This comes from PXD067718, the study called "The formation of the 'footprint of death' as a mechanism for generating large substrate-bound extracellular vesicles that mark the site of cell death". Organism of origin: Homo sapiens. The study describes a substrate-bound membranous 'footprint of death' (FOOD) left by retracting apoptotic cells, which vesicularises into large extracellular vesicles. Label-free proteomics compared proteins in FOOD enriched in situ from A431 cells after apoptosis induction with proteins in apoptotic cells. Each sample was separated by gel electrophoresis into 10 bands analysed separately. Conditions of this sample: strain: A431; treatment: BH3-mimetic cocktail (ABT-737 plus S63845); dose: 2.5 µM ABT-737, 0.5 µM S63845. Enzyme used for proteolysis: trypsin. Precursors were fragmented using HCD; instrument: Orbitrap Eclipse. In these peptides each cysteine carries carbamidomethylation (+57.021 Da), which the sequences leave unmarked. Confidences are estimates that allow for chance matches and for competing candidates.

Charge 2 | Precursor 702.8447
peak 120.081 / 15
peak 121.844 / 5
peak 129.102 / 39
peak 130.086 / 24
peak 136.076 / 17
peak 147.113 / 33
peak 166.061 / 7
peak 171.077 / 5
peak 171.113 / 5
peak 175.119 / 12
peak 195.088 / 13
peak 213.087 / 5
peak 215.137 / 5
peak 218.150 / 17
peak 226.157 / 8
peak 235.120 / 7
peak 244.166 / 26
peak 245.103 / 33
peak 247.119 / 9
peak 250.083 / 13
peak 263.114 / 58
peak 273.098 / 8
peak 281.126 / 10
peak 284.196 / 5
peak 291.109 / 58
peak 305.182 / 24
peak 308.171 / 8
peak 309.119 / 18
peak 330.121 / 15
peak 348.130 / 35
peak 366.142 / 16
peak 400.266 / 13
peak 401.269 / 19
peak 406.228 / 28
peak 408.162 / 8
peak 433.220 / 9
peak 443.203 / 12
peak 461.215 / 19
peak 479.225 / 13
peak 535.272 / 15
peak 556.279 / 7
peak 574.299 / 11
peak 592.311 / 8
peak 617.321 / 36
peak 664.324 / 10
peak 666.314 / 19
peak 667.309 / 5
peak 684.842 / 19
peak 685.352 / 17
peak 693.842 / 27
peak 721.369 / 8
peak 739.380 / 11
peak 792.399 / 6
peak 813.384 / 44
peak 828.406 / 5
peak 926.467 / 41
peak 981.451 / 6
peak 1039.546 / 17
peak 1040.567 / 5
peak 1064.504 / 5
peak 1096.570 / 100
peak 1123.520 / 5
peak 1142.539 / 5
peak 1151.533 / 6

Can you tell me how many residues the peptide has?
12 residues.

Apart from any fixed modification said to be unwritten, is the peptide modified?
Yes, record acetylation on the N-terminus.

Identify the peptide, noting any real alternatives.
1) (ac)-EHGLIFMETSAK: 0.85
2) something else: 0.15

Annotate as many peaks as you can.
120.081 (imm(F)) | 129.102 (y1-H2O) | 130.086 (y1-NH3) | 147.113 (y1) | 171.113 (internal GL) | 195.088 (internal HG) | 218.150 (y2) | 281.126 (a2) | 284.196 (internal GLI) | 291.109 (b2-H2O) | 305.182 (y3) | 308.171 (internal HGL) | 309.119 (b2) | 348.130 (b3-H2O) | 366.142 (b3) | 406.228 (y4) | 408.162 (internal FME) | 461.215 (b4-H2O) | 479.225 (b4) | 535.272 (y5) | 574.299 (b5-H2O) | 592.311 (b5) | 617.321 (y11(2+)) | 666.314 (y6) | 693.842 (precursor-H2O(2+)) | 721.369 (b6-H2O) | 739.380 (b6) | 813.384 (y7) | 926.467 (y8) | 981.451 (b8-H2O) | 1039.546 (y9) | 1096.570 (y10)

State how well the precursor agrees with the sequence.
Theoretical m/z 702.8450; mass error -0.5 ppm.

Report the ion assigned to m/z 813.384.
At m/z 813.384: y7, corresponding to the last 7 residues (FMETSAK), charge 1+.